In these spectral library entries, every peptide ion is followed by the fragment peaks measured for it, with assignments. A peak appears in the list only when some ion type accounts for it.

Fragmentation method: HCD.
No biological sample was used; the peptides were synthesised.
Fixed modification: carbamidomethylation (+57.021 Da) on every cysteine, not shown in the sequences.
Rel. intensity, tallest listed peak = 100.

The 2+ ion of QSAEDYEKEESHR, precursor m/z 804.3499
785.388 100.0 "y6"
657.295 74.8 "y5"
175.118 67.9 "y1"
914.428 59.0 "y7"
1192.527 54.6 "y9"
1077.503 52.9 "y8"
528.254 47.2 "y4"
795.352 39.6 "p-H2O^2"
399.210 36.9 "y3"
1321.561 27.7 "y10"
198.086 26.6 "b2-H2O"
245.075 24.8 "int. ED"
201.087 20.9 "int. AE"
136.076 20.3 "Imm-Y"
102.055 12.3 "Imm-E"
158.092 11.2 "y1-NH3"
P(correct): 99%

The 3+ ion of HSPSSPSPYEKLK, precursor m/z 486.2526
777.451 100.0 "y6"
389.229 93.6 "y6^2"
496.215 76.4 "b5"
478.204 62.7 "b5-H2O"
480.250 59.8 "p-H2O^3"
225.098 30.3 "b2"
481.271 25.3 "y8^2"
680.297 22.3 "b7"
662.288 20.4 "b7-H2O"
297.137 18.9 "b6^2"
616.829 16.7 "y11^2"
680.402 16.7 "y5"
288.132 15.8 "b6-H2O^2"
864.482 15.1 "y7"
517.335 12.7 "y4"
340.654 12.3 "b7^2"
185.092 10.8 "int. SP"
129.102 10.6 "y1-H2O"
380.224 10.5 "y6-H2O^2"
110.071 9.4 "Imm-H"
631.345 8.9 "int. PYEKL"
147.113 8.3 "y1"
157.097 8.1 "int. SP-CO"
660.346 7.0 "y12^2"
518.261 6.4 "int. PYEK"
391.171 6.1 "b4-H2O"
409.184 5.9 "b4"
388.293 5.8 "y3"
456.210 5.7 "int. PSSPS"
331.647 5.3 "b7-H2O^2"
961.534 4.7 "y8"
472.268 4.4 "y8-H2O^2"
130.086 4.2 "y1-NH3"
258.145 4.2 "int. EK"
390.166 3.7 "int. PYE"
272.124 3.3 "int. SPS"
260.197 3.1 "y2"
239.607 3.1 "b5-H2O^2"
524.786 3.0 "y9^2"
254.113 3.0 "int. SPS-H2O"
655.823 3.0 "b12^2"
646.818 2.7 "b12-H2O^2"
P(correct): 99%

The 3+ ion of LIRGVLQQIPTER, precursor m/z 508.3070
502.262 100.0 "y4"
251.635 16.0 "y4^2"
908.570 15.0 "b8"
652.452 13.3 "b6"
780.510 11.7 "b7"
539.367 11.6 "b5"
390.759 9.4 "b7^2"
615.347 9.1 "y5"
175.119 8.3 "y1"
743.406 6.1 "y6"
485.238 5.3 "y4-NH3"
405.209 5.2 "y3"
454.788 5.2 "b8^2"
880.575 3.8 "a8"
484.252 3.8 "y4-H2O"
446.278 3.2 "b8-NH3^2"
242.150 3.2 "int. LQ"
624.457 2.6 "a6"
382.246 2.4 "b7-NH3^2"
199.181 2.3 "a2"
326.729 2.0 "b6^2"
257.125 2.0 "int. QQ"
993.658 1.8 "a9"
214.155 1.6 "int. LQ-CO"
726.383 1.6 "y6-NH3"
891.544 1.6 "b8-NH3"
445.783 1.5 "b8-H2O^2"
304.162 1.5 "y2"
383.278 1.4 "b3"
1021.655 1.3 "b9"
752.514 1.2 "a7"
427.230 1.2 "y7-H2O^2"
270.185 1.1 "b5^2"
398.241 1.1 "int. GVLQ"
381.754 1.0 "b7-H2O^2"
P(correct): 99%

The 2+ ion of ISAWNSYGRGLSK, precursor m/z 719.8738
981.512 100.0 "y9"
867.468 69.7 "y8"
159.092 57.2 "Imm-W"
663.334 53.3 "y12^2"
619.817 47.2 "y11^2"
584.299 43.2 "y10^2"
1167.590 39.7 "y10"
254.150 39.5 "b3-H2O"
780.436 32.4 "y7"
711.365 31.0 "p-NH3^2"
234.145 28.8 "y2"
617.374 28.4 "y6"
183.113 28.4 "b2-H2O"
1238.632 25.9 "y11"
964.488 25.0 "y9-NH3"
1325.657 21.6 "y12"
201.123 21.4 "b2"
430.245 16.3 "a4"
129.102 16.3 "y1-H2O"
710.869 16.2 "p-H2O^2"
575.785 15.1 "y10-NH3^2"
147.113 15.1 "y1"
654.826 14.4 "y12-NH3^2"
173.129 14.3 "a2"
258.123 12.9 "int. AW"
1092.519 11.4 "b10"
1177.610 11.0 "a11"
1205.613 10.8 "b11"
272.159 10.7 "b3"
963.496 10.3 "y9-H2O"
301.128 10.3 "int. WN"
491.262 9.6 "y9^2"
230.128 9.4 "int. AW-CO"
1292.634 9.1 "b12"
611.308 8.3 "y11-NH3^2"
130.086 8.2 "y1-NH3"
1150.575 7.7 "y10-NH3"
458.240 7.6 "b4"
345.156 7.6 "int. SAW"
654.327 6.6 "y12-H2O^2"
404.252 6.5 "y4"
216.135 6.0 "y2-H2O"
850.445 5.1 "y8-NH3"
459.199 4.9 "int. SAWN"
1064.532 4.9 "a10"
849.461 4.7 "y8-H2O"
1221.597 4.4 "y11-NH3"
P(correct): 99%

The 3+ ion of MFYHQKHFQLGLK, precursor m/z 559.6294
251.122 100.0 "a2"
700.386 72.3 "y11^2+i"
699.886 71.7 "y11^2"
618.353 66.9 "y10^2"
129.102 63.8 "y1-H2O"
773.420 63.7 "y12^2"
147.113 45.5 "y1"
110.071 35.9 "Imm-H"
120.081 35.0 "Imm-F"
279.116 31.7 "b2"
842.484 29.4 "y7"
130.086 28.2 "y1-NH3"
705.436 27.5 "y6"
301.129 26.3 "int. YH"
136.076 25.5 "Imm-Y"
317.219 21.4 "y3"
515.950 20.3 "y12^3"
541.315 18.7 "y9-NH3^2"
1098.642 18.5 "y9"
430.302 17.4 "y4"
421.750 16.0 "y7^2"
466.926 15.7 "y11^3"
970.583 15.6 "y8"
709.346 15.3 "b11^2"
104.052 12.2 "Imm-M"
429.188 10.2 "int. YHQ"
764.906 9.2 "y12-NH3^2"
260.196 9.0 "y2"
477.722 8.9 "b7-H2O^2"
266.125 8.4 "int. HQ"
765.891 8.3 "b12^2"
448.200 8.2 "int. FYH"
691.376 7.6 "y11-NH3^2"
412.569 7.4 "y10^3"
P(correct): 99%